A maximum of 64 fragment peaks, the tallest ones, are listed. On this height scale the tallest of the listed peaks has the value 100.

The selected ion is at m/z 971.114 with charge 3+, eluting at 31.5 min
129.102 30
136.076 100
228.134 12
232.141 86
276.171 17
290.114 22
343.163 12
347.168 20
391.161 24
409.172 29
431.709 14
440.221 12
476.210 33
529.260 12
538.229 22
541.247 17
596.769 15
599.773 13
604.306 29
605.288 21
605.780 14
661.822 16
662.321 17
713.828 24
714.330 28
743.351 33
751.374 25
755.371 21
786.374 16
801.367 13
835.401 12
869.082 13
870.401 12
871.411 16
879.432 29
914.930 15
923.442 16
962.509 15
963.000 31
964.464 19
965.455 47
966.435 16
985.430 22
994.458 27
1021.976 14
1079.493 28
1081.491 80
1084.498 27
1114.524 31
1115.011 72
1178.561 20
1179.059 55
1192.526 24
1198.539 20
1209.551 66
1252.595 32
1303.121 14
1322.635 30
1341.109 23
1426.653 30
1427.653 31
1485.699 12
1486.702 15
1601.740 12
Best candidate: GSYTFKADDVNLDYLQSDQFKEDGR
Conf.: 90%
Next best: none close
Chemical formula: C127H187N33O46; Explained intensity: 68%; Taxon: Cellulophaga lytica; Order not fixed by the main ion series: S2-T4, K6-A7, L12-D13, G24-R25
Ions assigned:
129.102 30 n/a
136.076 100 immonium Y
228.134 12 NL internal
232.141 86 y2
276.171 17 FK internal
290.114 22 b3-H2O
343.163 12 NLD internal
347.168 20 y3
391.161 24 b4-H2O
409.172 29 b4
431.709 14 y7-NH3++
440.221 12 y7++
476.210 33 y4
529.260 12 n/a
538.229 22 b5-H2O
541.247 17 y9++
596.769 15 y10-NH3++
599.773 13 b11++
604.306 29 y5
605.288 21 n/a
605.780 14 n/a
661.822 16 y11++
662.321 17 y11++ isotope
713.828 24 b13++
714.330 28 b13++ isotope
743.351 33 y12++
751.374 25 y6
755.371 21 b7
786.374 16 n/a
801.367 13 n/a
835.401 12 n/a
869.082 13 n/a
870.401 12 b8
871.411 16 n/a
879.432 29 y7
914.930 15 n/a
923.442 16 n/a
962.509 15 n/a
963.000 31 n/a
964.464 19 n/a
965.455 47 n/a
966.435 16 n/a
985.430 22 b9
994.458 27 y8
1021.976 14 n/a
1079.493 28 n/a
1081.491 80 y9
1084.498 27 b10
1114.524 31 n/a
1115.011 72 n/a
1178.561 20 y20++
1179.059 55 y20++ isotope
1192.526 24 y10-NH3
1198.539 20 b11
1209.551 66 y10
1252.595 32 n/a
1303.121 14 n/a
1322.635 30 y11
1341.109 23 n/a
1426.653 30 b13
1427.653 31 y24++
1485.699 12 y12
1486.702 15 y12 isotope
1601.740 12 n/a

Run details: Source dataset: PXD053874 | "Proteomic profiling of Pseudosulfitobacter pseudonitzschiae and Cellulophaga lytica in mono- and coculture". Organisms in this study: Cellulophaga lytica and Pseudosulfitobacter pseudonitzschiae. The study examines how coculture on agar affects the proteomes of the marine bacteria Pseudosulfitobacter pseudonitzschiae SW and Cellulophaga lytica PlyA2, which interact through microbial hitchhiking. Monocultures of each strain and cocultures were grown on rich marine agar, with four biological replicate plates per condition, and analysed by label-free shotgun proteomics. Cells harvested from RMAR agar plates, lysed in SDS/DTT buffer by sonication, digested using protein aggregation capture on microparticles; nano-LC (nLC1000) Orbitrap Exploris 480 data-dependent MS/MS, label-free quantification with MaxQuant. Digestion enzyme: trypsin. Fragmentation was carried out by HCD, with Orbitrap Exploris 480 as the instrument.